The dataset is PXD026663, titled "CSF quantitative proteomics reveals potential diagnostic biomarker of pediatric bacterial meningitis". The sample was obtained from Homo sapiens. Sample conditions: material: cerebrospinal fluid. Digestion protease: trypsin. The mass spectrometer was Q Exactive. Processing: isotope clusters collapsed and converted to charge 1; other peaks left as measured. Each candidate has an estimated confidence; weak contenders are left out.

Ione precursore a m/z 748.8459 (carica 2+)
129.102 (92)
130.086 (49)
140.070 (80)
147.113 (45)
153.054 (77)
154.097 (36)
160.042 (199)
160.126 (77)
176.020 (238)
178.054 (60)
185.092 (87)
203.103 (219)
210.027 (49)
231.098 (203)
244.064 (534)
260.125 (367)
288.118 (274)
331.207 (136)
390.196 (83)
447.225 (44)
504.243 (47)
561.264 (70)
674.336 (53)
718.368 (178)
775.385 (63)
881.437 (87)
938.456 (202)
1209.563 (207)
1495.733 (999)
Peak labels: y1 at 147.113, y3 at 447.225, y4 at 561.264, y5 at 674.336, y6 at 775.385, y7 at 938.456, y10 at 1209.563, b2 at 231.098, b3 at 288.118, y1-H2O at 129.102, y1-NH3 at 130.086, a2 at 203.103, a3 at 260.125
Candidate sequences:
1. TEGDGVYTLNNE(cam)K (confidence 30%)
2. TEGD(cam)GVYTLNNEK (confidence 15%)
3. (cam)-TEGDGVYTLNNEK (confidence 15%)
4. TE(cam)GDGVYTLNNEK (confidence 10%)
Precursor neutral mass: 1495.677 Da